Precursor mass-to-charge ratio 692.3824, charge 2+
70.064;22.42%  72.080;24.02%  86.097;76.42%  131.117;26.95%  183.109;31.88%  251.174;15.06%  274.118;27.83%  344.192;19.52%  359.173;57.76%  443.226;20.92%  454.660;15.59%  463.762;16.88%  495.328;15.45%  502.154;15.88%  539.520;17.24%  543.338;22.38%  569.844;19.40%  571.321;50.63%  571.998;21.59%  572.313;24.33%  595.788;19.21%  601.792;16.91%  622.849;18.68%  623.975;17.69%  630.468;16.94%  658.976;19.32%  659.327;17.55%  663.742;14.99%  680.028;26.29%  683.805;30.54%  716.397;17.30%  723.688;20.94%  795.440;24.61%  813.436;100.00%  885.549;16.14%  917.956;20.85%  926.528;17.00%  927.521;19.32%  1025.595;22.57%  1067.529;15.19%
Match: GGMIVLPAGIYHR
P(correct): 0.90
Mods: none
Elemental formula: C63H102N18O15S
Calculated monoisotopic mass: 1382.7493 Da
Precursor mass error: +0.7 ppm
Explained intensity: 44%
Bonds covered: 5 of 12
From protein: Acireductone dioxygenase (L484_013321, W9SLZ2)
Neutral mass: 1382.750 Da
Ion assignments: y6 (716.40); y7 (813.44); y8 (926.53); y8²⁺ (463.76); y9 (1025.60); y10²⁺ (569.84); b4 (359.17); b6 (571.32); a6 (543.34); P immonium (70.06); V immonium (72.08); L/I immonium (86.10)

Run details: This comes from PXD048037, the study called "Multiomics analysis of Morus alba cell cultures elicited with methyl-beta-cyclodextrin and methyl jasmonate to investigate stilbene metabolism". The sample analysed here came from Morus alba. Enzymatic digestion was performed using trypsin. Tandem mass spectra were obtained on 6550 iFunnel Q-TOF LC/MS by means of CID fragmentation.